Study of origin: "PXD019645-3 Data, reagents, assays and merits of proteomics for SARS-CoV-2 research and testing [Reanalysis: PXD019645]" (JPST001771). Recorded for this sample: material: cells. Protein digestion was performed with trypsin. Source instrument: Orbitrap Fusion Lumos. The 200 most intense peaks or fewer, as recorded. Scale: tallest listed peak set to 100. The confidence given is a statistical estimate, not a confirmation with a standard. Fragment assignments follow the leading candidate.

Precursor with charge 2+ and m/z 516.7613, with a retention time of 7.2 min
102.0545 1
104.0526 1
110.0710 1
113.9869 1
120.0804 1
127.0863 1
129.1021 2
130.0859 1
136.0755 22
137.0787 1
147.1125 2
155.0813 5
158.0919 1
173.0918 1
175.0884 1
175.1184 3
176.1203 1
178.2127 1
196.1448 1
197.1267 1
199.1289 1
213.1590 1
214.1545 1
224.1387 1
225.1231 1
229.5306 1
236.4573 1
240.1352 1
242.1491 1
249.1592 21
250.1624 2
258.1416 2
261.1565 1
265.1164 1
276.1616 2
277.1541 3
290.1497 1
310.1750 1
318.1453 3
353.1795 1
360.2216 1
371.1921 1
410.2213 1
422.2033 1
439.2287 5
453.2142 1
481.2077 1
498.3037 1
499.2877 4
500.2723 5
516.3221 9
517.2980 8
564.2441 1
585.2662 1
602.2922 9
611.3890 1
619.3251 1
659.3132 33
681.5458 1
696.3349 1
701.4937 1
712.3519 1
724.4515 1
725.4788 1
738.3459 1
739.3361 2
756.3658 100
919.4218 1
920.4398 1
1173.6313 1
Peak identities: y1 (175.1184), y3 (439.2287), y4 (602.2922), y5 (659.3132), y6 (756.3658), y7 (919.4218), b2 (277.1541), y1-NH3 (158.0919), y3-NH3 (422.2033), y4-NH3 (585.2662), b6-H2O (739.3361), a2 (249.1592), internal PG-CO (127.0863), internal PG (155.0813), internal YT (265.1164), internal YPG (318.1453), internal YPGY (481.2077), Imm-Y (136.0755), Imm-Y+i (137.0787), y1+i (176.1203), a2+i (250.1624)
Plausible peptides:
* LYPGYYTR 99%
Mods: none
Elemental formula: C50H69N11O13
Mass error: +0.4 ppm
Matched intensity: 80%
Bond coverage: 6 of 7
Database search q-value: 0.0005
Precursor neutral mass: 1031.508 Da